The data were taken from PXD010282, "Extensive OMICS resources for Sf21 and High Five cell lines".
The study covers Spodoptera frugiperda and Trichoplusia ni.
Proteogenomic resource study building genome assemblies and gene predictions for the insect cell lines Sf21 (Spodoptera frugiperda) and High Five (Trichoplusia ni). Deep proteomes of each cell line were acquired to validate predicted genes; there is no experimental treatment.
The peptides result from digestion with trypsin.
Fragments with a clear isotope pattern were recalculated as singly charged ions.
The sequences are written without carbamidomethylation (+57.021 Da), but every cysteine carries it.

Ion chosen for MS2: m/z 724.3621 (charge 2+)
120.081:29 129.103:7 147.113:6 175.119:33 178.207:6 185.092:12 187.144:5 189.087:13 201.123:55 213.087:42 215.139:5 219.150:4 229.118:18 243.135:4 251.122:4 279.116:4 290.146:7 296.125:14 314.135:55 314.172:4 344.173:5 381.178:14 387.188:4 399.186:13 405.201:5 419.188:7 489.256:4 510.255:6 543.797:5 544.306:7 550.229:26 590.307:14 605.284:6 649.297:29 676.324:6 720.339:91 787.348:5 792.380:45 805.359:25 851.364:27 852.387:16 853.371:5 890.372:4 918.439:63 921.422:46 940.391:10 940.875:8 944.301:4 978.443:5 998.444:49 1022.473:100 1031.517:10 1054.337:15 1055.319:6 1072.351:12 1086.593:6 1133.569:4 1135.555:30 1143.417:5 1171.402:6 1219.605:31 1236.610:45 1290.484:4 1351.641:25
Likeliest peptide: DISTIIEAAEEEK (near certain, 99%)
PTMs: none
Monoisotopic mass: 1446.7090 Da
Mass error: +0.5 ppm
Matched intensity: 22%
Backbone bonds with an ion: 8 of 12
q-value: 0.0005
Observed mass: 1446.710 Da
Annotation:
918.44 → y8
201.12 → a2
1219.61 → y11
805.36 → y7
229.12 → b2
399.19 → b4-H2O
1031.52 → y9
129.10 → y1-H2O
676.32 → y6
147.11 → y1
605.28 → y5
787.35 → y7-H2O
405.20 → y3
387.19 → y3-H2O
314.17 → internal IEA